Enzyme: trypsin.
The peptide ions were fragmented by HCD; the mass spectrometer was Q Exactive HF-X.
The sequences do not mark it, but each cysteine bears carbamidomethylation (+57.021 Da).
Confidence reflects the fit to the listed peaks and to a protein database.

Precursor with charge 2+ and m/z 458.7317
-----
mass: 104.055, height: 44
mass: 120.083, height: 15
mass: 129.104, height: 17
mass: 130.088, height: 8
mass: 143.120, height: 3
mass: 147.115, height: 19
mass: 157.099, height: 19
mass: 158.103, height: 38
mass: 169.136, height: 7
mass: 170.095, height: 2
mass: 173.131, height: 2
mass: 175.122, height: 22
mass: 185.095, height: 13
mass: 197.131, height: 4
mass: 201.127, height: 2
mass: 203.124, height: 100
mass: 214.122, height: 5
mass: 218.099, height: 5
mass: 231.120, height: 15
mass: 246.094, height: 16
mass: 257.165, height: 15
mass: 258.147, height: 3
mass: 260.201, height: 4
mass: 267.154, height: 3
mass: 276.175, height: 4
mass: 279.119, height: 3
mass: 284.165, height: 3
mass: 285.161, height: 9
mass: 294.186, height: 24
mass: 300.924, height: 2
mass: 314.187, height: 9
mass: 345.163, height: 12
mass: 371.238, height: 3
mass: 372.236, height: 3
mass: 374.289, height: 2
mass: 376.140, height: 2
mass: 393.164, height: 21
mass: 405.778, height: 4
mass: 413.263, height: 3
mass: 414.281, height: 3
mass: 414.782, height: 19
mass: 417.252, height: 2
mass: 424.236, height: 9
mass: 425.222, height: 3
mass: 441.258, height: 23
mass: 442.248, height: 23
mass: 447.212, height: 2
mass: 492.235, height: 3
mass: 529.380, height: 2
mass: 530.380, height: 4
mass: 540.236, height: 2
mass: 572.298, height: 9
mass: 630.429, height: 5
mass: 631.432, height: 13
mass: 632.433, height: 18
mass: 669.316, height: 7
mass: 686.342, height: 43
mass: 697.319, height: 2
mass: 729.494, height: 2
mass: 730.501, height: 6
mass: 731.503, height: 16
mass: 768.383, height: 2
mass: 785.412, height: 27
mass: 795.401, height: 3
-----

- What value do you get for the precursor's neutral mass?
  915.449 Da; that is (m/z − 1.00728) times 2.

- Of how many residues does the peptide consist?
  7 residues.

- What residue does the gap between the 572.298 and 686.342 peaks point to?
  The step is 114.044; asparagine (N) has residue mass 114.043 and matches it.

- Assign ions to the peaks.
  147.115: y1 | 294.186: y2 | 441.258: y3 | 572.298: y4 | 686.342: y5 | 785.412: y6 | 231.120: b2 | 345.163: b3 | 129.104: y1-H2O | 130.088: y1-NH3 | 276.175: y2-H2O | 669.316: y5-NH3 | 768.383: y6-NH3 | 203.124: a2 | 214.122: internal VN | 218.099: internal NM-CO | 246.094: internal NM | 279.119: internal MF | 393.164: internal NMF | 492.235: internal VNMF | 540.236: internal NMFF | 104.055: imm. M | 120.083: imm. F

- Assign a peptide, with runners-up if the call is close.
  * MVNMFFK - very high, 99%

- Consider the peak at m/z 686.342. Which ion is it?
  Peak at m/z 686.342, assigned y5: the last 5 residues (NMFFK), charge 1+.